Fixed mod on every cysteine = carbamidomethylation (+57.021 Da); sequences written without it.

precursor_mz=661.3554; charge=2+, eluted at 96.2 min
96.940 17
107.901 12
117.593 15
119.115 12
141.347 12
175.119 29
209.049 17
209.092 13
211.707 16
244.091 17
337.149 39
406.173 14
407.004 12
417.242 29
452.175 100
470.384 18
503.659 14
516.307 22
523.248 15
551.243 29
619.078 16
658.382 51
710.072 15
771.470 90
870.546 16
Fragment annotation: 175.119 is y1, 417.242 is y3, 516.307 is y4, 658.382 is y6, 771.470 is y7, 870.546 is y8, 209.092 is b2, 337.149 is b3, 452.175 is b4, 551.243 is b5, 523.248 is a5, 244.091 is QD internal
Leading candidate: [-17.0265]-QPQDVLAAVIER
ID confidence: high
PTMs: cyclisation to pyroglutamate on the N-terminus
Formula: C58H96N16O19
Calculated monoisotopic mass: 1320.7038 Da
Mass error: -5.7 ppm
Bond coverage: 8 of 11
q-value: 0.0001
Observed mass: 1320.696 Da
Stretches of unproven order: Q1-P2, I10-E11

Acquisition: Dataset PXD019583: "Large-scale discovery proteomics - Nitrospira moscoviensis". The sample derives from Nitrospira moscoviensis. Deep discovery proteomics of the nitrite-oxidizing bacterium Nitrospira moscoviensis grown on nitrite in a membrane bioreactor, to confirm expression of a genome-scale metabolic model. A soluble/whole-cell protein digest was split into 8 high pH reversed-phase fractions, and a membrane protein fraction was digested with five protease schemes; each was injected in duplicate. Digested with trypsin. Instrument of acquisition: Q Exactive.